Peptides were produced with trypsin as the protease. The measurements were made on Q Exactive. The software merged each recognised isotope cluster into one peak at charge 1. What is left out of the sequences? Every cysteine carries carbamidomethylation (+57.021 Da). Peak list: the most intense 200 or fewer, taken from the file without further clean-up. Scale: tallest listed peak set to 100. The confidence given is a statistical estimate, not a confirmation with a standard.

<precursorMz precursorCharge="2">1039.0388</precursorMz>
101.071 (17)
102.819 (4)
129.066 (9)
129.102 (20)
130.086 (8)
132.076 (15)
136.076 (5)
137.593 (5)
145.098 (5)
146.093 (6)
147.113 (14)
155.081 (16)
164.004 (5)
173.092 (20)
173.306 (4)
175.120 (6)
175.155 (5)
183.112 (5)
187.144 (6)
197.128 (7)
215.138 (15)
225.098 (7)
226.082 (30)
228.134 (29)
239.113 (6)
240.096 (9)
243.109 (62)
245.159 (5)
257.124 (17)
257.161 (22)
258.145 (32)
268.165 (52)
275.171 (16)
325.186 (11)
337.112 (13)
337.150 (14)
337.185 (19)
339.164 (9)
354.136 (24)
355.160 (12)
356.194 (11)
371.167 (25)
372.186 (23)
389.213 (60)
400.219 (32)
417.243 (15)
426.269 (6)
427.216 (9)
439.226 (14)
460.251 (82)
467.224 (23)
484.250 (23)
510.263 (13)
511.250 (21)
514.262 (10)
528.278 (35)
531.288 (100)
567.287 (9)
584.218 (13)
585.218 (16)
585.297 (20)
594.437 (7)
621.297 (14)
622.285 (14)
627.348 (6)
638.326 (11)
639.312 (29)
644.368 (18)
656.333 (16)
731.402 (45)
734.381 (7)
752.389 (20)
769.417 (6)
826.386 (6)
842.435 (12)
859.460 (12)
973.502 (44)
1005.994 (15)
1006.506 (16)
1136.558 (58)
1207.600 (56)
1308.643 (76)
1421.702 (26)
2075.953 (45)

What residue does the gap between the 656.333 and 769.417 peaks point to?
The difference is 113.084, which corresponds to leucine or isoleucine (L/I), residue mass 113.084.

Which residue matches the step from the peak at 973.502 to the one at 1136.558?
Between the peaks lies a gap of 163.056, matching tyrosine (Y), for which the residue mass is 163.063.

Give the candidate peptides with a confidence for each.
ATLNQQLTAYNQSLAANQK
Assignment confidence: 0.99

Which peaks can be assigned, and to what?
531.288: y5
460.251: y4
1308.643: y12
243.109: int. NQ
389.213: y3
1136.558: y10
1207.600: y11
268.165: b3-H2O
731.402: y7
973.502: y9
528.278: b5
400.219: b4
258.145: y2-NH3
639.312: b6-NH3
228.134: int. LN
371.167: int. NQQ
372.186: y3-NH3
484.250: int. LNQQ
257.161: y2-H2O
511.250: b5-NH3
129.102: y1-H2O
173.092: b2
752.389: b7-NH3
644.368: y6
101.071: immonium Q
257.124: int. QQ
656.333: b6
275.171: y2
155.081: b2-H2O
215.138: int. TL
147.113: y1
510.263: b5-H2O
859.460: y8
842.435: y8-NH3
356.194: int. LNQ
638.326: b6-H2O
514.262: y5-NH3
130.086: y1-NH3
197.128: int. TL-H2O
627.348: y6-NH3
769.417: b7
187.144: int. TL-CO
136.076: immonium Y
145.098: a2

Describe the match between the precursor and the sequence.
The deviation from the calculated m/z of 1039.0373 is +1.5 ppm.